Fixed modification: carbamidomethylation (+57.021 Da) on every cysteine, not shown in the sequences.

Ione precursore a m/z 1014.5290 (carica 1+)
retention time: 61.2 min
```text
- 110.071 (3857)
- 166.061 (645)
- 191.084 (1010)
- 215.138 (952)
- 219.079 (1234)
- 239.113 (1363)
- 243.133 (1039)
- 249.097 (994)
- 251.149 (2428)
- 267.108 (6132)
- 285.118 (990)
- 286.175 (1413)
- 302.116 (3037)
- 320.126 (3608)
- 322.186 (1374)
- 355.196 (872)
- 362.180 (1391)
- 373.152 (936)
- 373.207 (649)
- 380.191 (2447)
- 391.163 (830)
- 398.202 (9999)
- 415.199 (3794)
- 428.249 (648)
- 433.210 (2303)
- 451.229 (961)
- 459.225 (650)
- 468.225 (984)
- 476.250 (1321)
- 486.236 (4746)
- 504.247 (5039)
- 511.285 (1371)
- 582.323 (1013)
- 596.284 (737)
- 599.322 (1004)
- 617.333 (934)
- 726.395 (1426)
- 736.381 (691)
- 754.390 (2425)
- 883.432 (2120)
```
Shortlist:
* SMTLAIHEI 99%
Calculated mass: 1013.5216 Da | Precursor mass error: +0.2 ppm | From protein: Sphingolipid delta(4)-desaturase DES1 (DEGS1, O15121) | Position in protein: 83-91 | Measured neutral mass: 1013.522 Da
Assignments:
```text
- 110.071 (3857) (imm(H))
- 166.061 (645) (none)
- 191.084 (1010) (a2)
- 215.138 (952) (int. TL)
- 219.079 (1234) (b2)
- 239.113 (1363) (int. HE-CO)
- 243.133 (1039) (y2-H2O)
- 249.097 (994) (int. HE-H2O)
- 251.149 (2428) (int. IH)
- 267.108 (6132) (int. HE)
- 285.118 (990) (none)
- 286.175 (1413) (int. TLA)
- 302.116 (3037) (none)
- 320.126 (3608) (b3)
- 322.186 (1374) (int. AIH)
- 355.196 (872) (none)
- 362.180 (1391) (none)
- 373.152 (936) (none)
- 373.207 (649) (none)
- 380.191 (2447) (y3-H2O)
- 391.163 (830) (none)
- 398.202 (9999) (y3)
- 415.199 (3794) (b4-H2O)
- 428.249 (648) (none)
- 433.210 (2303) (b4)
- 451.229 (961) (int. AIHE)
- 459.225 (650) (none)
- 468.225 (984) (none)
- 476.250 (1321) (a5)
- 486.236 (4746) (b5-H2O)
- 504.247 (5039) (b5)
- 511.285 (1371) (y4)
- 582.323 (1013) (y5)
- 596.284 (737) (none)
- 599.322 (1004) (b6-H2O)
- 617.333 (934) (b6)
- 726.395 (1426) (a7)
- 736.381 (691) (b7-H2O)
- 754.390 (2425) (b7)
- 883.432 (2120) (b8)
```

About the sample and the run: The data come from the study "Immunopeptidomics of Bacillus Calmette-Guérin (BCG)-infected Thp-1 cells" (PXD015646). The sample: organism: Homo sapiens infected with Mycobacterium bovis BCG; strain: THP-1; material: macrophage-like cells (PMA-differentiated); treatment: infection with BCG-GFP; extract: HLA class I-bound peptides (W6/32 immunoprecipitation); fraction: pooled even HPLC fractions. The analysis was done without digesting the sample with a protease. The mass spectrometer was Orbitrap Fusion Lumos.